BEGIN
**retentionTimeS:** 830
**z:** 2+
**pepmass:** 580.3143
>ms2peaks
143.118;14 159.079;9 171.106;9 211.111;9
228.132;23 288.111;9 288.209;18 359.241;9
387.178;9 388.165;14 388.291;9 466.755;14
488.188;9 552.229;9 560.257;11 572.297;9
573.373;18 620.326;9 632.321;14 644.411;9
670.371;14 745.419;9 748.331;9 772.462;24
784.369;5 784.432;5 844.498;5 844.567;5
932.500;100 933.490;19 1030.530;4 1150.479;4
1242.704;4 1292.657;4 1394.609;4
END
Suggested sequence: VQC[+57.0215]QATLALR
Reliability: 99%
Not ruled out: nothing close
Modified residues: carbamidomethylation on C3
Formula: C48H86N16O15S
Calculated mass: 1158.6179 Da
Precursor error: -3.3 ppm
Intensity explained: 50%
Cleavages seen: 5 of 9
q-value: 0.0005
Observed mass: 1158.614 Da
Order not fixed by the main ion series: V1-Q2, T6-L7, A8-R10
Peaks accounted for:
m/z 211.11: b2-17
m/z 228.13: b2
m/z 359.24: y3
m/z 388.17: b3
m/z 466.76: y8^2
m/z 573.37: y5
m/z 644.41: y6
m/z 772.46: y7
m/z 784.37: b7-17
m/z 932.50: y8

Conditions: Schwanniomyces etchellsii was grown in freshwater-based (YPD) or seawater-based (SW-YPD) medium and sampled at different growth stages. Proteomes were compared to find molecular features behind its halotolerance. Conditions of this sample: organism: Schwanniomyces etchellsii; strain: CECT 11406; material: yeast cells. Proteins were subjected to digestion with trypsin. Analysis was carried out on TripleTOF 6600+.